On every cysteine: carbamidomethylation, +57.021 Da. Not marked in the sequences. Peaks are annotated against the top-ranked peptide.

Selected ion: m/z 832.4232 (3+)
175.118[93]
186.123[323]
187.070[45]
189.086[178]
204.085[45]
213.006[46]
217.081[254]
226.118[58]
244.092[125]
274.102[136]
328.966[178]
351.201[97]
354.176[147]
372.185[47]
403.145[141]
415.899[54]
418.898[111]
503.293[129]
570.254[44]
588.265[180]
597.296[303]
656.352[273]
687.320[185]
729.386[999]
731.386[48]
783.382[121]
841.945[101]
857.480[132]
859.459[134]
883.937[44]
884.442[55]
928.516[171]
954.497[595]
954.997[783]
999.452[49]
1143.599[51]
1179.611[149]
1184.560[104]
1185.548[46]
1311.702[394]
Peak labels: y1 +R 175.118, y4 +SQL 503.293, y6 +PE 729.386, y7 +K 857.480, y8 +A 928.516, y10 +SQ 1143.599, y12 +PA 1311.702, y12++ 656.352, y16++ 841.945, y18++ +PQ 954.497, b2 +SE 217.081, b3 +G 274.102, b4 +E 403.145, b6 +GK 588.265, b12 1184.560, b18++ 883.937, b6-H2O 570.254, a2 189.086, internal-GK 186.123, internal-EG 187.070, internal-PQ 226.118, internal-GEG 244.092, internal-GEGK 372.185, internal-PQGEGK 597.296, b18++ 13C 884.442, y18++ 13C 954.997
Shortlist: {"SEGEGKPQGEGKPASQAKPESQLR": 0.99}
Mods: none | Elemental formula: C103H171N33O39 | Theoretical neutral mass: 2494.2412 Da | Matched intensity: 80% | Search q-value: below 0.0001 | Order not fixed by the main ion series: S1-E2, G5-K6, P7-Q8, G9-K12, P13-A14, S15-Q16, P19-E20, S21-L23

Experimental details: The study's record names Macaca mulatta and Rattus norvegicus. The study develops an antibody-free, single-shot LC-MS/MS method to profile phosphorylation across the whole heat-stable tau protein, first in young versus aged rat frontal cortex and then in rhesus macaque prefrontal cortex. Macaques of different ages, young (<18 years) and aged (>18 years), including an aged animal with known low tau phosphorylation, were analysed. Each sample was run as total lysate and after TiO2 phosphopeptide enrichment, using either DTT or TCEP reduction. Sample details: material: dorsolateral prefrontal cortex; time: 28.6 years of age; age group: aged; extract: heat-stable fraction, total lysate (unenriched). Proteins were proteolysed with trypsin. MS instrument: Q Exactive.